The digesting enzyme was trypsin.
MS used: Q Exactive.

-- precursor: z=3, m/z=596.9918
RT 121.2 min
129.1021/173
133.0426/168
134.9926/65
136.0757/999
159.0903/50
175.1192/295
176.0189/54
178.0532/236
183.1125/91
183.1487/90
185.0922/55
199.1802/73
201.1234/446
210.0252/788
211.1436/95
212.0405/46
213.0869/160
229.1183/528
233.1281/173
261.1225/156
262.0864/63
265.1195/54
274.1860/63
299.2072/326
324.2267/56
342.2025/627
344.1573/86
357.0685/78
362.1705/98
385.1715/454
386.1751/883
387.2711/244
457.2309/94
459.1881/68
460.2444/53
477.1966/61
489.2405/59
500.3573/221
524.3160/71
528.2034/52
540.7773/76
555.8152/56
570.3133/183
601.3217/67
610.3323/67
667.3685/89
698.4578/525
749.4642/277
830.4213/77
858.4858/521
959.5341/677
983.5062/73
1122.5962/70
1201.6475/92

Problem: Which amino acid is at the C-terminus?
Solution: R, that is, arginine.

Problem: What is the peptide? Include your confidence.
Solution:
1. LDLIDPYTC[Carbamidomethyl]TPLIVR | 99%

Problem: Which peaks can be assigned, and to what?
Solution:
* 133.0426 = imm C(cam)
* 136.0757 = imm Y
* 175.1192 = y1
* 183.1487 = internal-PL-CO
* 185.0922 = internal-DP-CO
* 201.1234 = a2
* 211.1436 = internal-PL
* 213.0869 = internal-DP
* 229.1183 = b2
* 233.1281 = internal-PY-CO
* 261.1225 = internal-PY
* 262.0864 = internal-TC[Carbamidomethyl]
* 265.1195 = internal-YT
* 274.1860 = y2
* 299.2072 = y5++
* 324.2267 = internal-PLI
* 342.2025 = b3
* 362.1705 = internal-PYT
* 387.2711 = y3
* 457.2309 = internal-DLID
* 477.1966 = internal-DPYT
* 500.3573 = y4
* 570.3133 = b5
* 601.3217 = y10-H2O++
* 610.3323 = y10++
* 667.3685 = b6
* 698.4578 = y6
* 830.4213 = b7
* 858.4858 = y7
* 959.5341 = y8
* 1122.5962 = y9
* 1201.6475 = y10-H2O